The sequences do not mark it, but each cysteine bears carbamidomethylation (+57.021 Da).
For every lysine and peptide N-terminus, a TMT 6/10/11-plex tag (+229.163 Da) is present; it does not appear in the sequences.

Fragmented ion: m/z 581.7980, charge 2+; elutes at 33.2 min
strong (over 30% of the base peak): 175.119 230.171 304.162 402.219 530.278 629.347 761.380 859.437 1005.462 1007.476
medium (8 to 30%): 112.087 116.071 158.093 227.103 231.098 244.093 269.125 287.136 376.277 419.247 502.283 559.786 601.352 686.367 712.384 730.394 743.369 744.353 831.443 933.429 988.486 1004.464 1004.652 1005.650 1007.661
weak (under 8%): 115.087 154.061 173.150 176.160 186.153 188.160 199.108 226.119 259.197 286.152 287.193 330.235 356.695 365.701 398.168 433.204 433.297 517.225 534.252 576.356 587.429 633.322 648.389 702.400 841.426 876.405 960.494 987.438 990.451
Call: GDQVTEER
Certainty: 0.99
Chemical formula: C44[13C]4H80N13[15N]O19
Calculated monoisotopic mass: 1161.5829 Da
Precursor mass error: -1.2 ppm
Bond coverage: 7 of 7
From protein: T-complex protein 1 subunit beta (CCT2, P39076)
Position in protein: 7-14
Observed mass: 1161.581 Da
Fragment matches: imm. R-NH3 at 112.09, y1-NH3+ at 158.09, y1+ at 175.12, intact tag at 230.17, int(TE) at 231.10, int(DQ) at 244.09, a1+ at 259.20, y2-H2O+ at 286.15, y2-NH3+ at 287.14, b1+ at 287.19, y2+ at 304.16, b2+ at 402.22, y3+ at 433.20, a3+ at 502.28, y4-NH3+ at 517.23, b3+ at 530.28, y4+ at 534.25, a4+ at 601.35, b4+ at 629.35, y5+ at 633.32, a5+ at 702.40, b5-H2O+ at 712.38, b5+ at 730.39, y6-H2O+ at 743.37, y6-NH3+ at 744.35, y6+ at 761.38, a6+ at 831.44, b6-H2O+ at 841.43, b6+ at 859.44, y7+ at 876.41, b7+ at 988.49

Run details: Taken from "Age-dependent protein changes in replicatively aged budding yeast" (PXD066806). Sample from Saccharomyces cerevisiae. Sample conditions: strain: BY4743 (diploid); material: isolated nuclei. Enzymatic digestion was performed using trypsin. Instrument of acquisition: Q Exactive.